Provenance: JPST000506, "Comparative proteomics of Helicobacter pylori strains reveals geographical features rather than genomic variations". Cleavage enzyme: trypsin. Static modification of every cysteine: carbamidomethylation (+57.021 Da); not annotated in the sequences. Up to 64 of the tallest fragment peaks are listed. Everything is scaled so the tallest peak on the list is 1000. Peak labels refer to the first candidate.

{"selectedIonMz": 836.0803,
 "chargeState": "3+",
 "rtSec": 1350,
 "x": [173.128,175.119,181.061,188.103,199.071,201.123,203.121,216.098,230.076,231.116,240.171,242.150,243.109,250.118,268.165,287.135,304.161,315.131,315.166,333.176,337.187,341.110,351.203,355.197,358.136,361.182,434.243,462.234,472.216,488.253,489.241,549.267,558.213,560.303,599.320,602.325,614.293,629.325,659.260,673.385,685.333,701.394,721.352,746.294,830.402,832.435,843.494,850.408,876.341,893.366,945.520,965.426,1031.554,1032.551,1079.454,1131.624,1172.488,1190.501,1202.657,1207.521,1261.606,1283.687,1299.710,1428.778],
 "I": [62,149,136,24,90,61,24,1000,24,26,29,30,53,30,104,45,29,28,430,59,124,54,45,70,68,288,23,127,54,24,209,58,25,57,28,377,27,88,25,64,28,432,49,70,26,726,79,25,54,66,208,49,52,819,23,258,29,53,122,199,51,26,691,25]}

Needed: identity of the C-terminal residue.
Arginine, written R.

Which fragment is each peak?
175.119 → y1
304.161 → y2
361.182 → y3
489.241 → y4
602.325 → y5
701.394 → y6
351.203 → y6++
832.435 → y7
945.520 → y8
1032.551 → y9
1131.624 → y10
1202.657 → y11
1299.710 → y12
216.098 → b2
315.166 → b3
462.234 → b4
549.267 → b5
721.352 → b7
965.426 → b9
1079.454 → b10
1207.521 → b11
287.135 → y2-NH3
472.216 → y4-NH3
199.071 → b2-NH3
1190.501 → b11-NH3
188.103 → a2
434.243 → a4
830.402 → prec-NH3+++
173.128 → internal SI-CO
201.123 → internal SI
203.121 → internal MV-CO
230.076 → internal DN
231.116 → internal MV
242.150 → internal LQ
243.109 → internal NQ
268.165 → internal PAV
315.131 → internal QGE
355.197 → internal PAVS
358.136 → internal DNQ
599.320 → internal PAVSIM

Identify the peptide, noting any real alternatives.
SQVFSTAEDNQPAVSIMVLQGER, probability 99%

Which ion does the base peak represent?
Assignment for m/z 216.098: b2, i.e. the first 2 residues (SQ), charge 1+.

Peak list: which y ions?
y1, y2, y3, y4, y5, y6, y7, y8, y9, y10, y11 and y12.

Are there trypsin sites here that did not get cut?
No.